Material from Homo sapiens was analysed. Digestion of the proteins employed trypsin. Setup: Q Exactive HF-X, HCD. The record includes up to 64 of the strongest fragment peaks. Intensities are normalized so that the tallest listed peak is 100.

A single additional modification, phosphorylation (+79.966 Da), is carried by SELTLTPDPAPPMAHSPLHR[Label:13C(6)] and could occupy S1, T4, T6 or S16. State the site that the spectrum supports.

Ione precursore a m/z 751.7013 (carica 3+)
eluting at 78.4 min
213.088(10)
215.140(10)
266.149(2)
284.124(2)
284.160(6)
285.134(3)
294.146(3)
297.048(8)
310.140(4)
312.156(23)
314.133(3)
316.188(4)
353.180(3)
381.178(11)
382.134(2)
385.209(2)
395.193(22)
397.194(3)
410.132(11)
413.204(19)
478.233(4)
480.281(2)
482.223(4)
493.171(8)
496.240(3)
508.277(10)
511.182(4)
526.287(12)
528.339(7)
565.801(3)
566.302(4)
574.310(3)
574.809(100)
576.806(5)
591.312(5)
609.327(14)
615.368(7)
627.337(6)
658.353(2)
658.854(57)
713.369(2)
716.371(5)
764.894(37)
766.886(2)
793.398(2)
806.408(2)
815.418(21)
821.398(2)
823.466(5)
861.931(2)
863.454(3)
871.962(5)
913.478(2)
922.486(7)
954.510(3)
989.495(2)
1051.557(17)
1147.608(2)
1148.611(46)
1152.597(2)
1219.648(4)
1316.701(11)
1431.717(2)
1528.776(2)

S1 accounts for b2 at 297.048, b3 at 410.132 and y17^2+ at 922.486, which T4 cannot do. Compatible with b2 at 297.048, b3 at 410.132 and y15^2+ at 815.418: S1. Not compatible: T6. It is S1, and not S16, that fits y10^2+ at 574.809, y12^2+ at 658.854 and y10 at 1148.611. The position is S1, as in S[Phospho]ELTLTPDPAPPMAHSPLHR[Label:13C(6)].

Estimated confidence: 99%
Peak labels:
213.088 → int PD
215.140 → int LT
266.149 → int PAP
284.124 → int DPA
297.048 → b2
310.140 → int PDP
312.156 → b3-H3PO4
314.133 → int TPD
316.188 → int TLT
381.178 → int PDPA
382.134 → a3
397.194 → int APPM
410.132 → b3
413.204 → b4-H3PO4
478.233 → int PDPAP
493.171 → b4-H2O
511.182 → b4
526.287 → y9^2+
528.339 → y4
565.801 → y10-H2O^2+
566.302 → y10-H2O^2+ iso1
574.809 → y10^2+
615.368 → y5
627.337 → b6-H3PO4
658.854 → y12^2+
716.371 → y13^2+
764.894 → y14^2+
806.408 → y15-H2O^2+
815.418 → y15^2+
823.466 → y7
863.454 → y16-NH3^2+
871.962 → y16^2+
913.478 → y17-H2O^2+
922.486 → y17^2+
954.510 → y8
1051.557 → y9
1148.611 → y10
1219.648 → y11
1316.701 → y12
1431.717 → y13
1528.776 → y14